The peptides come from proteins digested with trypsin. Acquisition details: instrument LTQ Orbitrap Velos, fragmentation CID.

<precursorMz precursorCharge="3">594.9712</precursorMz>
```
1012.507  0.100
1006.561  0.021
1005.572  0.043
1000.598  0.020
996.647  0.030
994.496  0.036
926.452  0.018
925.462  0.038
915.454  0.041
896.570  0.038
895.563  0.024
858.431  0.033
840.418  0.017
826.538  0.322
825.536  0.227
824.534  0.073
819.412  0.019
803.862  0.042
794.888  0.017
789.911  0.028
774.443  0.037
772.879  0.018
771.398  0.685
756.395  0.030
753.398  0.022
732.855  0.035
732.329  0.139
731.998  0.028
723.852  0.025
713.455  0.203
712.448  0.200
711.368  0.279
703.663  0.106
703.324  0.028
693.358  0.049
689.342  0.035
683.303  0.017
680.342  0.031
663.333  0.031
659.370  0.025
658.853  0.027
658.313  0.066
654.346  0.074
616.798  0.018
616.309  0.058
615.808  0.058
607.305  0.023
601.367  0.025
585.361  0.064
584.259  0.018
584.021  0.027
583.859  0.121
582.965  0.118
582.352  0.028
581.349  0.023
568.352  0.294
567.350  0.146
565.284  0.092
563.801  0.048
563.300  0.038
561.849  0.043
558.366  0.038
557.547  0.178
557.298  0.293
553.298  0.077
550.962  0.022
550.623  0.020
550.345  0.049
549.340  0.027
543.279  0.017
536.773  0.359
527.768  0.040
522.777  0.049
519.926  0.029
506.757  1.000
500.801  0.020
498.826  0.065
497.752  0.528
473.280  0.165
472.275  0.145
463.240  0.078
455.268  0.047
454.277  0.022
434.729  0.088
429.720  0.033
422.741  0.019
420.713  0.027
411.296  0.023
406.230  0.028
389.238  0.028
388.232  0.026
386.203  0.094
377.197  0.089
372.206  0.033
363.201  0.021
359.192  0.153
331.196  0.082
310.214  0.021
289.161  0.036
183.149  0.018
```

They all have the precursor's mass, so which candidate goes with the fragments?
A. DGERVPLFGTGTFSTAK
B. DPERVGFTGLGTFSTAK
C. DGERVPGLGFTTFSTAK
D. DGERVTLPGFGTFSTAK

Which one? D, DGERVTLPGFGTFSTAK. Totals of matched b and y ions: 9 for A, 9 for B, 7 for C and 20 for D.

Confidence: 0.99
Assigned peaks: 377.197 b(7)-18(2+); 386.203 b(7)(2+); 406.230 y(4); 420.713 y(8)-18(2+); 429.720 y(8)(2+); 434.729 b(8)(2+); 463.240 b(9)(2+); 497.752 y(10)-18(2+); 506.757 y(10)(2+); 527.768 b(10)-18(2+); 536.773 b(10)(2+); 553.298 y(5); 563.300 y(11)(2+); 563.801 y(11)(2+) isotope; 565.284 b(11)(2+); 615.808 b(12)(2+); 616.309 b(12)(2+) isotope; 654.346 y(6); 658.313 b(6); 680.342 b(13)-18(2+); 689.342 b(13)(2+); 693.358 y(7)-18; 711.368 y(7); 723.852 b(14)-18(2+); 732.855 b(14)(2+); 771.398 b(7); 840.418 y(8)-18; 858.431 y(8); 915.454 y(9); 994.496 y(10)-18; 1012.507 y(10)